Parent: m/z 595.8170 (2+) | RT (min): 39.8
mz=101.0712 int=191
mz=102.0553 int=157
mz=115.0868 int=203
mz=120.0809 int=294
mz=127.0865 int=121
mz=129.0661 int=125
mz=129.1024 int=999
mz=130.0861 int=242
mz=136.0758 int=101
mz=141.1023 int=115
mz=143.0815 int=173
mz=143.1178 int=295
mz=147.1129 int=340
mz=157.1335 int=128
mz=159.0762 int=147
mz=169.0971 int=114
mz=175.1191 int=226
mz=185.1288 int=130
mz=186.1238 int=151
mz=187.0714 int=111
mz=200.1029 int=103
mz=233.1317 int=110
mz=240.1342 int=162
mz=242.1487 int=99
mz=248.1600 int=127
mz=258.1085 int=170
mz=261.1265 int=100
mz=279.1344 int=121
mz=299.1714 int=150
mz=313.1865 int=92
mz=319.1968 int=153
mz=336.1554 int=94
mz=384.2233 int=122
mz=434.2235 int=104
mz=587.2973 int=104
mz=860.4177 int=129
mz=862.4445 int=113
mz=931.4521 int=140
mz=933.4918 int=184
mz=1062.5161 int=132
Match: KEASELVDATK
Estimated confidence: confident
Monoisotopic mass: 1189.6190 Da
Precursor mass error: +0.3 ppm
Backbone bonds with an ion: 7 of 10
Protein match: Uncharacterized protein (D9Q98_008180, A0A9D4YSZ8)
Protein positions: 370-380
Protein's organism: Chlorella vulgaris
Stretches of unproven order: S4-V7
Peak identities:
129.10,y1-18
147.11,y1
130.09,y1-17
933.49,y9
240.13,b2-18
102.06,imm E
319.20,y3
1062.52,y10
248.16,y2
862.44,y8
434.22,y4
587.30,precursor-17^2

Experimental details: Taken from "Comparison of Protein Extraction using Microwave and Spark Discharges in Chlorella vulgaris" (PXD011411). Species: Chlorella vulgaris. Recorded for this sample: material: whole cells; treatment: spark discharge; extract: pellet; time: directly processed. Protease: trypsin. The peptide ions were fragmented by HCD; the mass spectrometer was Q Exactive.